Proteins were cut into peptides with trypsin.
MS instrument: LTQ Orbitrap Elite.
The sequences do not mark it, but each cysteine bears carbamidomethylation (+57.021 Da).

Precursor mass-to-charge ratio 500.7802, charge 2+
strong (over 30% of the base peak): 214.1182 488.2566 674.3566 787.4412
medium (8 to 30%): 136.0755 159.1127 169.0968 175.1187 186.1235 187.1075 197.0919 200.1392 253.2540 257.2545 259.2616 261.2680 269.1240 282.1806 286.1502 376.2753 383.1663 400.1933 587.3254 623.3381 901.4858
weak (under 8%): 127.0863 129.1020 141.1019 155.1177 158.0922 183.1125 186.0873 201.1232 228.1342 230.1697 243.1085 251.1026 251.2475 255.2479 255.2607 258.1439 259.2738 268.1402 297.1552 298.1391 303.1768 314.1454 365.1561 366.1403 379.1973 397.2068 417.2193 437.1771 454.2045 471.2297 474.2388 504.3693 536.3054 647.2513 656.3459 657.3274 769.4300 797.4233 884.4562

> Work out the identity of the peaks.
175.12 → y1 +R
303.18 → y2 +Q
417.22 → y3 +N
488.26 → y4 +A
587.33 → y5 +V
674.36 → y6 +S
787.44 → y7 +I
901.49 → y8 +N
214.12 → b2 +VN
158.09 → y1-NH3
286.15 → y2-NH3
400.19 → y3-NH3
471.23 → y4-NH3
656.35 → y6-H2O
657.33 → y6-NH3
769.43 → y7-H2O
884.46 → y8-NH3
197.09 → b2-NH3
397.21 → b4-NH3
186.12 → a2
159.11 → int(SV-CO)
169.10 → int(SV-H2O)
183.11 → int(IS-H2O)
186.09 → int(AN)
187.11 → int(SV)
200.14 → int(NI-CO)
201.12 → int(IS)
228.13 → int(NI)
243.11 → int(NQ)
258.14 → int(SVA)
314.15 → int(ANQ)

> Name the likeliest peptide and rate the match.
1. VNISVANQR, probability 99%

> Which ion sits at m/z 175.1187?
Ion: y1. m/z: 175.1187. Corresponds to the last residue (R), charge 1+.

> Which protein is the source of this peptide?
Heterogeneous nuclear ribonucleoprotein R (MGAL_10B033442, A0A8B6EPK5), residues 231 to 239.